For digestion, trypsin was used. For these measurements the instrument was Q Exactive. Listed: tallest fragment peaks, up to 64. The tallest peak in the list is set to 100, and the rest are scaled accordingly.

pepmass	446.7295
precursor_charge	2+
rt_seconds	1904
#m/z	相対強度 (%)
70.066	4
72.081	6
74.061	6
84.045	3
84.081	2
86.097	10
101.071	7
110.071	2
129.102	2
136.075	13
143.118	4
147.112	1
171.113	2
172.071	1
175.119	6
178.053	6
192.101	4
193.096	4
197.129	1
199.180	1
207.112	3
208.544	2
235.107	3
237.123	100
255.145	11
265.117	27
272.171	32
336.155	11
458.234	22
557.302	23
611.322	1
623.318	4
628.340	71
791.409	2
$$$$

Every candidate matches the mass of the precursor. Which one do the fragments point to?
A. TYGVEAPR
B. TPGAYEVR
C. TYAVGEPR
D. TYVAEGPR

Candidate C, TYAVGEPR. Matching b and y ions: 5 for A, 2 for B, 8 for C and 6 for D.

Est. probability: 99%
Interpreted peaks:
- 237.123: a2
- 628.340: y6
- 272.171: y2
- 265.117: b2
- 557.302: y5
- 458.234: y4
- 136.075: imm. Y
- 336.155: b3
- 255.145: y2-NH3
- 74.061: a1
- 175.119: y1
- 72.081: imm. V
- 143.118: internal-AV-CO
- 70.066: imm. P
- 207.112: internal-YA-CO
- 84.045: imm. E-H2O
- 235.107: internal-YA
- 791.409: y7
- 171.113: internal-AV